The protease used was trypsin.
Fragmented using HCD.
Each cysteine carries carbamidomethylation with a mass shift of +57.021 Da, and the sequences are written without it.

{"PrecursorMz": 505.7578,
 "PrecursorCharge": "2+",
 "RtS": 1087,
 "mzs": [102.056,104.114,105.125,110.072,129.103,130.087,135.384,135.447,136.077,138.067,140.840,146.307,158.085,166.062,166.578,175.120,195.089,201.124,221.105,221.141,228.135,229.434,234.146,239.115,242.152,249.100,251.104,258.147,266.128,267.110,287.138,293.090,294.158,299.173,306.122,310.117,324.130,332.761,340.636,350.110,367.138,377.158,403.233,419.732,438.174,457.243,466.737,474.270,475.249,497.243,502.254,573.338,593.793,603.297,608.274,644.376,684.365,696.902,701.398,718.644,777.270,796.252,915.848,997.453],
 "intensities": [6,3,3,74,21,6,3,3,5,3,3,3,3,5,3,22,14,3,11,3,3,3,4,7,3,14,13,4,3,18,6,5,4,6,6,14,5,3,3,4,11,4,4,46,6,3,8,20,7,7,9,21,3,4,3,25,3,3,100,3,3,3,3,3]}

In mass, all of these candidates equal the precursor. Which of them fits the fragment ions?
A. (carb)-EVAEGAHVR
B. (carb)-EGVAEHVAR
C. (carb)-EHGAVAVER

Answer: C

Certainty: 99%
Peak identities: 102.056 -> imm E | 110.072 -> imm H | 175.120 -> y1+ | 195.089 -> HG internal | 228.135 -> GAV internal | 242.152 -> AVA internal | 266.128 -> HGA internal | 287.138 -> y2-NH3+ | 299.173 -> GAVA internal | 310.117 -> b2+ | 367.138 -> b3+ | 403.233 -> y3+ | 419.732 -> y8++ | 438.174 -> b4+ | 457.243 -> y4-NH3+ | 474.270 -> y4+ | 497.243 -> precursor-NH3++ | 573.338 -> y5+ | 644.376 -> y6+ | 684.365 -> y7-NH3+ | 701.398 -> y7+